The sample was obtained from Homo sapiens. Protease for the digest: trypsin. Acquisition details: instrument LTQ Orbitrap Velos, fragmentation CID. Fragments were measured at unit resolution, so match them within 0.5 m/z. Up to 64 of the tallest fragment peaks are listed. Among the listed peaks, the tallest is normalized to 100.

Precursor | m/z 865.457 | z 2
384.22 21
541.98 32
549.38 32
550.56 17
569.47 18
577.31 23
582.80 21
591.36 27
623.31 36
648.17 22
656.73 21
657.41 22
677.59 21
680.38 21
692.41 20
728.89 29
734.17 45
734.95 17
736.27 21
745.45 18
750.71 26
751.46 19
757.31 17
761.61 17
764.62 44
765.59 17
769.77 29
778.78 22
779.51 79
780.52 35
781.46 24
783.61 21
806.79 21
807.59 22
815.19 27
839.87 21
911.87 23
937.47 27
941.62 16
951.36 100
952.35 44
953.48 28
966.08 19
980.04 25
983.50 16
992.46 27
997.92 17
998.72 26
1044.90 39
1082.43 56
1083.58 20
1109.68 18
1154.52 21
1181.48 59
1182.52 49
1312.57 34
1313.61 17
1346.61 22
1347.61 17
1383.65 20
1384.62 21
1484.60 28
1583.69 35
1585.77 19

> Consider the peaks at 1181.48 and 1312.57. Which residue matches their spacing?
They sit 131.09 apart, and that matches methionine (M) (residue mass 131.04).

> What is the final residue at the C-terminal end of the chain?
Lysine (K)

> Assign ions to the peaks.
384.22 b3, 549.38 y5, 591.36 b12²⁺, 623.31 b6, 656.73 b13²⁺, 680.38 b7, 692.41 b14²⁺, 779.51 y7 or b8, 951.36 y9, 952.35 y9 isotope, 1082.43 b11, 1083.58 b11 isotope, 1181.48 b12, 1182.52 b12 isotope, 1312.57 b13, 1313.61 b13 isotope, 1346.61 y14, 1347.61 y14 isotope, 1383.65 b14, 1384.62 b14 isotope, 1484.60 b15, 1583.69 b16

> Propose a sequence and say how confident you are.
NRLPAAGVGDMVMATVK
How sure: 0.99

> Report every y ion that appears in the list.
y5, y9 and y14.

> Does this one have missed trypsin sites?
Total missed: 1 (after R2).